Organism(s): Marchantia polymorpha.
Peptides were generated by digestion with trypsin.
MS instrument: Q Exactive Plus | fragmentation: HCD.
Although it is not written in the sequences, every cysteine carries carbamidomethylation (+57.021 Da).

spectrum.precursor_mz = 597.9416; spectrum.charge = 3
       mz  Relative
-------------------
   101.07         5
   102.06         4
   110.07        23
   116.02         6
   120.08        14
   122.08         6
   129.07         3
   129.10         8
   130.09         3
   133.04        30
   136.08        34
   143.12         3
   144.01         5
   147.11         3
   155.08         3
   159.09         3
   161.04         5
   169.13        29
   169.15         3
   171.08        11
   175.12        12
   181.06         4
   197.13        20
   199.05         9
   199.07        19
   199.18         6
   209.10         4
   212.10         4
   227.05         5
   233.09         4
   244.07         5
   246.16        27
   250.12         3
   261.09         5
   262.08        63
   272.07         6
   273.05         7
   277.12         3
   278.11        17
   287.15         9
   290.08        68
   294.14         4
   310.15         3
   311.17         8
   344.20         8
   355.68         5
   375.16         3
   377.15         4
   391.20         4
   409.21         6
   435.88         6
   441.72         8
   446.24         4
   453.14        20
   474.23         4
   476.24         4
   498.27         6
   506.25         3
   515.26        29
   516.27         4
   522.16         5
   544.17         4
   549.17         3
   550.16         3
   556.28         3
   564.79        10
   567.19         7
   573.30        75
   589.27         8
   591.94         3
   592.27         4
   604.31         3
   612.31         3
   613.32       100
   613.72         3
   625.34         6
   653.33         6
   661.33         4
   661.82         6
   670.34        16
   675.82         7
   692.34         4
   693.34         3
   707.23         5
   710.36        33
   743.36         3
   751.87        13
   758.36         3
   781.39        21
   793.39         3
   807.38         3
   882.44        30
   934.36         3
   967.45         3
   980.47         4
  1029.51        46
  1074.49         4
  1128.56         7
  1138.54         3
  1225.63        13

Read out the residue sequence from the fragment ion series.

The precursor m/z of 597.9416 at charge 3+ translates to a neutral mass of 1790.803 Da.

Here is the y series, read from the C-terminus and starting from water plus a proton (19.018):
y1 175.12: +156.10 = R
y2 246.16: +71.04 = A
y4 476.24: +230.08 = a gap that could be E + T
y5 573.30: +97.06 = P
y6 710.36: +137.06 = H
y7 781.39: +71.03 = A
y8 882.44: +101.05 = T
y9 1029.51: +147.07 = F
y11 1225.63: +196.12 = a gap that could be P + V
What remains between the final y ion and the whole peptide (MH+)? 566.18 = a gap of unknown composition

b ions, from the N-terminus, starting at a proton (1.007):
b2 290.08: +289.07 = a gap that could be C(+57.02) + E
b3 453.14: +163.06 = Y
b4 567.19: +114.05 = N

What the steps support is [289.07]YN[196.12]FTAHP[230.08]AR; they leave the rest open.

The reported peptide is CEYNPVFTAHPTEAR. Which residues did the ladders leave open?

- C[+57.0215]E: calculated 289.073, observed 289.07
- PV: calculated 196.121, observed 196.12
- TE: calculated 230.090, observed 230.08
The peptide's calculated mass is 1790.805 Da.

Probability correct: 0.99
Peak labels:
175.12: y1
246.16: y2
476.24: y4
573.30: y5
287.15: y5^2
710.36: y6
355.68: y6^2
781.39: y7
391.20: y7^2
882.44: y8
441.72: y8^2
1029.51: y9
515.26: y9^2
564.79: y10^2
1225.63: y11
613.32: y11^2
670.34: y12^2
751.87: y13^2
290.08: b2
453.14: b3
567.19: b4
692.34: y6-18
693.34: y6-17
506.25: y9-18^2
604.31: y11-18^2
661.33: y12-18^2
661.82: y12-17^2
743.36: y13-17^2
807.38: y14-18^2
272.07: b2-18
549.17: b4-18
550.16: b4-17
133.04: a1
262.08: a2
591.94: precursor-18^3
169.13: int. PV-28
197.13: int. PV
209.10: int. AH
212.10: int. NP
250.12: int. YN-28
278.11: int. YN
310.15: int. TAH
311.17: int. NPV
344.20: int. PVF
375.16: int. YNP
474.23: int. YNPV
102.06: imm. E
110.07: imm. H
120.08: imm. F
136.08: imm. Y
592.27: precursor-18^3 M+1